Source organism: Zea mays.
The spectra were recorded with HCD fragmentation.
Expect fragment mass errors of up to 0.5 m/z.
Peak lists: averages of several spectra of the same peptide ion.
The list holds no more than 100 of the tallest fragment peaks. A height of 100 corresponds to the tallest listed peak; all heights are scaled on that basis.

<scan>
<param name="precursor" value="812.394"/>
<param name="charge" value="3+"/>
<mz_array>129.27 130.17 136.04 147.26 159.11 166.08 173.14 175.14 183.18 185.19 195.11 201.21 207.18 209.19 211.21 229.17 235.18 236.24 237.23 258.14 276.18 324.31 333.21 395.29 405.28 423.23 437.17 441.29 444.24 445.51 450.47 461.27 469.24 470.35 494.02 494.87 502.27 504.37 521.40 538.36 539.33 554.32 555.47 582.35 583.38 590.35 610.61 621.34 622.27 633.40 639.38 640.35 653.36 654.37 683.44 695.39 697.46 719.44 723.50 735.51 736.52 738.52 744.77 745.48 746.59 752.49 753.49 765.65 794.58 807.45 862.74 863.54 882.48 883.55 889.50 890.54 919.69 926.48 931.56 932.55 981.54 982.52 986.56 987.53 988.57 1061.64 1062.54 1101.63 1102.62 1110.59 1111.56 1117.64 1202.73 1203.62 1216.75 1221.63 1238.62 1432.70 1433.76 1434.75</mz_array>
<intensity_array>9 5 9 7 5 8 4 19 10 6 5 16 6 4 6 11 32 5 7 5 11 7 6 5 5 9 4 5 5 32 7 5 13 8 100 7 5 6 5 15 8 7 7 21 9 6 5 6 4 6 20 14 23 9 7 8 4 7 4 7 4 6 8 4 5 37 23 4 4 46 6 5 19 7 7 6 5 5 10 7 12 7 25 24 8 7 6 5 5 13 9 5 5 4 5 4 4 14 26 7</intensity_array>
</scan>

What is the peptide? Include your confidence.
1. QEMPLLVHGEVTDPHVDTFDR | 99%

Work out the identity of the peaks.
y1 at 175.14, b2 at 258.14, y7^2 at 445.51, b4-NH3 at 469.24, y8^2 at 494.02, y4 at 538.36, b5-NH3 at 582.35, b5-NH3 M+1 at 583.38, y5 at 653.36, y5 M+1 at 654.37, b6-NH3 at 695.39, y13^2 at 744.77, y6 at 752.49, y6 M+1 at 753.49, y7 at 889.50, b8-NH3 at 931.56, b8-NH3 M+1 at 932.55, y8 at 986.56, y9 at 1101.63, b10-NH3 at 1117.64, y10 at 1202.73, y10 M+1 at 1203.62

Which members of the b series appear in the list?
b2.